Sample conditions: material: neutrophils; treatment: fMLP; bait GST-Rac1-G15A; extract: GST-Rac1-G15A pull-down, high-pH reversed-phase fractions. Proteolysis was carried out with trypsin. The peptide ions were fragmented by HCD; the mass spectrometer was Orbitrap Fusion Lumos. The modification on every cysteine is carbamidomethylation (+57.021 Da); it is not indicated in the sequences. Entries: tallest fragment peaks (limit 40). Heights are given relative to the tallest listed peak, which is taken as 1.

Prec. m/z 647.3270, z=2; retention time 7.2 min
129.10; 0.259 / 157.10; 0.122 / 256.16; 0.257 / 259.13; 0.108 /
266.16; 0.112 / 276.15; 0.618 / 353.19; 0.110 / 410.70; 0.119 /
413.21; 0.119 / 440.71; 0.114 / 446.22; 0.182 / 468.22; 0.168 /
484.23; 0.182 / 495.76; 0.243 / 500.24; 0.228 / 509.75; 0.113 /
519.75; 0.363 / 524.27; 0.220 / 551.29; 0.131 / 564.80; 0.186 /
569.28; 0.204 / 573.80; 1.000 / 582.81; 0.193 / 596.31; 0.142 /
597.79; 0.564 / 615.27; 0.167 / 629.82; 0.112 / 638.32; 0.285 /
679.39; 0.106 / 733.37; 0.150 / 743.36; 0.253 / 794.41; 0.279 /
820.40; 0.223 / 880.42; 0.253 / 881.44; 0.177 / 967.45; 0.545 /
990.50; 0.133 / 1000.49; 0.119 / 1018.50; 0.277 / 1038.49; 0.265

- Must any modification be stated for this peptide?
  Modifications to report: none.

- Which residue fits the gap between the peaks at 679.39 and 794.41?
  Difference 115.02, in line with aspartate (D) (residue mass 115.03).

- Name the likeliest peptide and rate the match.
  VGVASHKDSHKE
ID confidence: 99%
Alternative assignments: -

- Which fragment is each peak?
  573.80,b11^2+
276.15,y2
597.79,y11^2+
967.45,y8
519.75,y9^2+
638.32,p-18^2+
794.41,b8
1018.50,b10
1038.49,y9
129.10,a2
256.16,b3
743.36,y6
880.42,y7
500.24,y4
569.28,y10^2+
564.80,b11-18^2+
484.23,y8^2+
881.44,b9
468.22,internal SHKD
615.27,y5
990.50,a10
551.29,b6
157.10,b2
1000.49,b10-18
413.21,y3
440.71,y7^2+
509.75,b10^2+
266.16,internal HK
353.19,internal SHK
259.13,y2-17
679.39,b7